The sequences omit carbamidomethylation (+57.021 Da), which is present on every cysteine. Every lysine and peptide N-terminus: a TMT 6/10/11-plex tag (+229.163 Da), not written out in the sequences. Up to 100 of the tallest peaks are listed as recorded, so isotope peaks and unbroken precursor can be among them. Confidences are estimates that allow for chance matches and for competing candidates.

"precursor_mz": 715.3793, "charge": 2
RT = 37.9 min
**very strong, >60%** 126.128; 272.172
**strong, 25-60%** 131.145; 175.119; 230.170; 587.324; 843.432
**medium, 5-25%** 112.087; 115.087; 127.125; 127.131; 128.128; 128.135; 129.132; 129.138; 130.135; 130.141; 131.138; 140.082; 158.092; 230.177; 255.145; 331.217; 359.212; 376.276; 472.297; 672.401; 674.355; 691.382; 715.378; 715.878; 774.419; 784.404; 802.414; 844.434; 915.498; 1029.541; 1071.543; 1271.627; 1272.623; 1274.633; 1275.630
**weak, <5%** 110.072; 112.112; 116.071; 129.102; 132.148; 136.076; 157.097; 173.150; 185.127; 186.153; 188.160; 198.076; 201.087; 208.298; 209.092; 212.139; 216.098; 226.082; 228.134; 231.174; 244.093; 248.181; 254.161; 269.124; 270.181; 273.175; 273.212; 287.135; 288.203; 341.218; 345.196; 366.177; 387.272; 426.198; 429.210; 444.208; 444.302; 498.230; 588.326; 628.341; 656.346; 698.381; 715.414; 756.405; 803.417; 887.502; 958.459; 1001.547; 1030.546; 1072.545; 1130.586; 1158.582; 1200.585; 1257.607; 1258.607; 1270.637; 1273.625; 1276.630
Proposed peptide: ELDSQLNEPR
Conf.: almost certain
Mods: only the fixed ones
Theoretical neutral mass: 1428.7412 Da
Protein: Nuclear pore complex protein Nup98-Nup96 (NUP98, P52948)
Protein positions: 1285-1294
Precursor neutral mass: 1428.744 Da
Peak annotations: 112.087 [imm. R-NH3]; 126.128 [reporter]; 127.125 [reporter]; 127.131 [reporter]; 128.128 [reporter]; 128.135 [reporter]; 129.132 [reporter]; 129.138 [reporter]; 130.135 [reporter]; 130.141 [reporter]; 131.138 [reporter]; 131.145 [reporter]; 132.148 [reporter M+1]; 158.092 [y1-NH3]; 175.119 [y1]; 216.098 [int(SQ)]; 226.082 [int(NE-H2O)]; 228.134 [int(LN)]; 230.170 [intact tag]; 231.174 [intact tag M+1]; 244.093 [int(NE)]; 254.161 [y2-H2O]; 255.145 [y2-NH3]; 272.172 [y2]; 273.175 [y2 M+1]; 331.217 [a1]; 359.212 [b1]; 444.208 [int(LDSQ)]; 444.302 [a2]; 472.297 [b2]; 498.230 [y4-NH3]; 587.324 [b3]; 588.326 [b3 M+1]; 628.341 [y5]; 656.346 [b4-H2O]; 674.355 [b4]; 715.378 [precursor++]; 715.878 [precursor++ M+1]; 756.405 [y6]; 774.419 [a5]; 784.404 [b5-H2O]; 802.414 [b5]; 803.417 [b5 M+1]; 843.432 [y7]; 844.434 [y7 M+1]; 887.502 [a6]; 915.498 [b6]; 958.459 [y8]; 1001.547 [a7]; 1029.541 [b7]; 1030.546 [b7 M+1]; 1071.543 [y9]; 1072.545 [y9 M+1]; 1130.586 [a8]; 1158.582 [b8]

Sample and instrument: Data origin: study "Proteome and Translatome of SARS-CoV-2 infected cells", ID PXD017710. Organism: Homo sapiens. Sample details: run type: fraction series; material: cells; fraction: 1. Enzyme: trypsin. The measurements used Q Exactive HF as the mass spectrometer and HCD for fragmentation.